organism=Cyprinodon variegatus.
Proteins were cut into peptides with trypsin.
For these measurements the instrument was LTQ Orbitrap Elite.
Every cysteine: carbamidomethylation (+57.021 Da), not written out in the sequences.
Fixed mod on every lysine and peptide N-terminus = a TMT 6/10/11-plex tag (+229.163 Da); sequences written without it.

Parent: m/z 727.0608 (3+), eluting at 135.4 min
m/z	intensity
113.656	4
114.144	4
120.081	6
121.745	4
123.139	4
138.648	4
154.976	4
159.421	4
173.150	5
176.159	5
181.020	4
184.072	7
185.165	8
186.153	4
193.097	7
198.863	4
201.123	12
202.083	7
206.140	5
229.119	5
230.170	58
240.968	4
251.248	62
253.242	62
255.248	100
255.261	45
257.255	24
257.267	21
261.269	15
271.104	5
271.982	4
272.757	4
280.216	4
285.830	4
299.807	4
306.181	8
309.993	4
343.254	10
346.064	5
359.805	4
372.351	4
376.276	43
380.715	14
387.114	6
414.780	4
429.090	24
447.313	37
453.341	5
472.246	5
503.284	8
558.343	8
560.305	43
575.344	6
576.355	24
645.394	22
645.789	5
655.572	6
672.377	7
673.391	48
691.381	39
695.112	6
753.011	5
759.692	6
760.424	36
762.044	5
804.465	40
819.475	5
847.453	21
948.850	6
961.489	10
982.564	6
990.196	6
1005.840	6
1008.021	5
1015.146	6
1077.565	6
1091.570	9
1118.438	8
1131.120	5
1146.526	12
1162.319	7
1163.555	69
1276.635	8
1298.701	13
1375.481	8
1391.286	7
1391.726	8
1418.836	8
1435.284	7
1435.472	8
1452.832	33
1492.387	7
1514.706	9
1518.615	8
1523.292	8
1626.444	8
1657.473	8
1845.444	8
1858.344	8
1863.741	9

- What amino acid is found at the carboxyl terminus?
  K, lysine.

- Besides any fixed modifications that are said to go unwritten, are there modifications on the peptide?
  Modifications to report: none.

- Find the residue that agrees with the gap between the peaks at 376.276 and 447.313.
  The gap amounts to 71.037; the matching residue is alanine (A) at residue mass 71.037.

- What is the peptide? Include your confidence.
  - LCGLSSNSDLVLDEAK (0.99)

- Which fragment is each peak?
  376.276 = y(1)+ | 447.313 = y(2)+ | 576.355 = y(3)+ | 691.381 = y(4)+ | 804.465 = y(5)+ | 343.254 = b(1)+ | 503.284 = b(2)+ | 560.305 = b(3)+ | 673.391 = b(4)+ | 760.424 = b(5)+ | 847.453 = b(6)+ | 961.489 = b(7)+ | 1163.555 = b(9)+ | 1276.635 = b(10)+ | 558.343 = y(3)-H2O+ | 1146.526 = b(9)-NH3+ | 645.394 = a(4)+ | 230.170 = intact tag

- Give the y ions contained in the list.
  y1, y2, y3, y4 and y5.

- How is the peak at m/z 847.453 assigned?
  The m/z 847.453 peak is b(6)+, meaning the first 6 residues (LCGLSS), charge 1+.

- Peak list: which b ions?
  b1, b2, b3, b4, b5, b6, b7, b9 and b10.